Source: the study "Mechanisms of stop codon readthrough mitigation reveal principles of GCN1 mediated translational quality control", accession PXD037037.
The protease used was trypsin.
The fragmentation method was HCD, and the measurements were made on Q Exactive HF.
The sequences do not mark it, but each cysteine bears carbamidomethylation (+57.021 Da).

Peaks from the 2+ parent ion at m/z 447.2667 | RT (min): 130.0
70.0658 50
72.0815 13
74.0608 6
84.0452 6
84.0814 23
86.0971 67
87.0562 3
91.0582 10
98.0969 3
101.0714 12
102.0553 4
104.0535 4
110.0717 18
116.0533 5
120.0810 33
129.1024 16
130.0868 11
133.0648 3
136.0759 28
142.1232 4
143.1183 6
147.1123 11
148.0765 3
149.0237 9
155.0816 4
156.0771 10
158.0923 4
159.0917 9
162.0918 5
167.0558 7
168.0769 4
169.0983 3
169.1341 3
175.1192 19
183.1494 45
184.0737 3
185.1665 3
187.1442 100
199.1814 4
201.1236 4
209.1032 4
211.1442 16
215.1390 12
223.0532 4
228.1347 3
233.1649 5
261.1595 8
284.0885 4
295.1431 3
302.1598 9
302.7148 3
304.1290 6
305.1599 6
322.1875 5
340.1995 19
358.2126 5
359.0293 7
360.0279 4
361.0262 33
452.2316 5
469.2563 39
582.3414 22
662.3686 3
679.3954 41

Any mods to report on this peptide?
Modifications to report: none.

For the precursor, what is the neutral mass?
892.519 Da, calculated as (m/z − 1.00728) × 2.

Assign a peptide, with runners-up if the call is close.
TIPIFFR - 98%

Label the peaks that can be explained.
70.0658 imm P, 74.0608 a1, 86.0971 imm L/I, 120.0810 imm F, 158.0923 y1-NH3, 175.1192 y1, 183.1494 internal-IP-CO, 187.1442 a2, 211.1442 internal-IP, 215.1390 b2, 233.1649 internal-IF-CO, 261.1595 internal-IF, 295.1431 internal-FF, 305.1599 y2-NH3, 322.1875 y2, 340.1995 y5++, 358.2126 internal-PIF, 452.2316 y3-NH3, 469.2563 y3, 582.3414 y4, 662.3686 y5-NH3, 679.3954 y5

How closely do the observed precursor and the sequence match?
Using the theoretical m/z of 447.2658, one obtains an error of +2.0 ppm.